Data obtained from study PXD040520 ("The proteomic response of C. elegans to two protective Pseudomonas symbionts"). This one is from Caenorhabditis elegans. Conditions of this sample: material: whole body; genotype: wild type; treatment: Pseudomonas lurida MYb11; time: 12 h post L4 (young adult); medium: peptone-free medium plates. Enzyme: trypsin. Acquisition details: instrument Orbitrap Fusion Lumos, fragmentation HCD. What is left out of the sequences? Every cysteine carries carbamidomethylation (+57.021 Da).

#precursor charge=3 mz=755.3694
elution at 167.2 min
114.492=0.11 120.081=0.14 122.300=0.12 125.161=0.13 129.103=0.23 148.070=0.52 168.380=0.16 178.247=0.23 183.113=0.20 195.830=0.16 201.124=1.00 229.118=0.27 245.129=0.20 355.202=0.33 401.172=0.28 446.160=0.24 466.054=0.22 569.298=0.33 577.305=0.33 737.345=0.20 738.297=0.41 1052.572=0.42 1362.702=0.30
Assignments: 577.305: y5; 1052.572: y9; 1362.702: y11 +YF; 229.118: b2 +DI; 401.172: b4 +DG; 129.103: y1-H2O; 201.124: a2; 245.129: int. IM; 120.081: immonium F
Interpretation: DIDGIMEQYFTFVKPAFDK 90%
Theoretical neutral mass: 2263.0871 Da
Precursor mass error: -0.3 ppm
From protein: Uridine kinase (CELE_F19B6.1, H2L2A8)
Location: 268-286
Protein's organism: Caenorhabditis elegans
Precursor neutral mass: 2263.086 Da
Residues whose order the peaks leave open: D1-I2, D3-G4, I5-Q8, Y9-F10, T11-K14, P15-K19